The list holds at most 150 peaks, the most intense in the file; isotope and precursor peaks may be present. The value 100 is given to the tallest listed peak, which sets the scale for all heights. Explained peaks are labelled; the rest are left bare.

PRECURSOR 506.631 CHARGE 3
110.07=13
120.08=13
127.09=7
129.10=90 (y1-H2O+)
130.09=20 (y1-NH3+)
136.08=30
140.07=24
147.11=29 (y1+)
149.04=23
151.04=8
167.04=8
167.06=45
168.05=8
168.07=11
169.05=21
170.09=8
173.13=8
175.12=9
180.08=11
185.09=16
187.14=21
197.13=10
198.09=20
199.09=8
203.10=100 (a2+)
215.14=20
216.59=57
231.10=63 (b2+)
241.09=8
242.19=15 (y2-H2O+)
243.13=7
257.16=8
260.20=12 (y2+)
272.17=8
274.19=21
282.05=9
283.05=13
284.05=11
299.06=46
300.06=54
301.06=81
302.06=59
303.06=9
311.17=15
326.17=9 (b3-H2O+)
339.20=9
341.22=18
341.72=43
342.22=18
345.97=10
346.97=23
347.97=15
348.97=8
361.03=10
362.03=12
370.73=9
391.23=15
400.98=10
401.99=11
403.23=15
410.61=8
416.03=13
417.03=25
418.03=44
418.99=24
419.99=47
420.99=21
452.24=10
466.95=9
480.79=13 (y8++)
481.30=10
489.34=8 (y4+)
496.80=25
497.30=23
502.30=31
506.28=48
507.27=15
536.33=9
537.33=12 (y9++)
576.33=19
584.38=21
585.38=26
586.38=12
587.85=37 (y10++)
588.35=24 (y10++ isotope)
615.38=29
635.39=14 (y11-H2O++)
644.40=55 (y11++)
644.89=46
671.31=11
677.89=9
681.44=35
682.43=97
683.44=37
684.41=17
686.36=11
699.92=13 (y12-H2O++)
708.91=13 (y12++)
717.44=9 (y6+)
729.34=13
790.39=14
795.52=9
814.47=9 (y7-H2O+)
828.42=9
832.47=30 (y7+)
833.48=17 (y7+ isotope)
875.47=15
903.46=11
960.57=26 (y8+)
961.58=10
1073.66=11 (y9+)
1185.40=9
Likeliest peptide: TEITLKDDLTKLK, secure, 99%
PTMs: none | Elemental formula: C67H120N16O23 | Explained intensity: 26% | From protein: Filamin A-interacting protein 1-like (Filip1l, Q6P6L0) | Location: 480-492

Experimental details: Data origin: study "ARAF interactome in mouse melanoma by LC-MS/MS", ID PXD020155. Derived from Mus musculus. Conditions of this sample: strain: NRAS-mutated mouse melanoma cells; material: cultured melanoma cells; medium: HAM F-12 with 10% fetal bovine serum; extract: anti-ARAF immunoprecipitation, on-bead tryptic digest. Digest: trypsin. The instrument in this experiment was Q Exactive HF-X; ions were fragmented by HCD.